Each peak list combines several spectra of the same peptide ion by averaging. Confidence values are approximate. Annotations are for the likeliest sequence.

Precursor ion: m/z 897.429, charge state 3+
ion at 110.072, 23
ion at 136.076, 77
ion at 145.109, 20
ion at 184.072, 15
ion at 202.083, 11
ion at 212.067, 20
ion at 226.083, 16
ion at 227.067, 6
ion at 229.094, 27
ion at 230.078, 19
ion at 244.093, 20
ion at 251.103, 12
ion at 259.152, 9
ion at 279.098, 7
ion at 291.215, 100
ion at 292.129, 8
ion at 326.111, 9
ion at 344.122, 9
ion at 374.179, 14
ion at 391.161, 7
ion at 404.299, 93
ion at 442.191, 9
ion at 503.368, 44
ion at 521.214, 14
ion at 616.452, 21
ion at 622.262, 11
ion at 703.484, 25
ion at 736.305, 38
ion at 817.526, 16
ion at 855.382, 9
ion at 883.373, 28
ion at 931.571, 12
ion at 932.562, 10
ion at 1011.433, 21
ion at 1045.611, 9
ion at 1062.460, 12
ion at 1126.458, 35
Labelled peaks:
136.076: Imm-Y
145.109: cleaved tag
184.072: internal NS-H2O
202.083: internal NS
229.094: internal NN
244.093: internal QD
251.103: internal DY-CO
259.152: b1+
279.098: internal DY
291.215: y1+
292.129: internal YQ
374.179: b2+
391.161: internal FQD
404.299: y2+
503.368: y3+
521.214: b3+
616.452: y4+
622.262: b4+
703.484: y5+
736.305: b5+
817.526: y6+
855.382: a6+
883.373: b6+
931.571: y7+
932.562: y7+ 13C
1011.433: b7+
1045.611: y8+
1062.460: b8-CH4SO+
1126.458: b8+
What it could be: {"(+144.10)-NDM(+15.99)TNFQDYQNNNNNSLVLK(+144.10)": "firm"}
Mods: an iTRAQ 4-plex tag on the N-terminus, oxidation on M3 and an iTRAQ 4-plex tag on K20
Calculated mass: 2689.2646 Da
Species: Plasmodium falciparum

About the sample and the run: Organism of origin: Plasmodium falciparum. These are HCD spectra.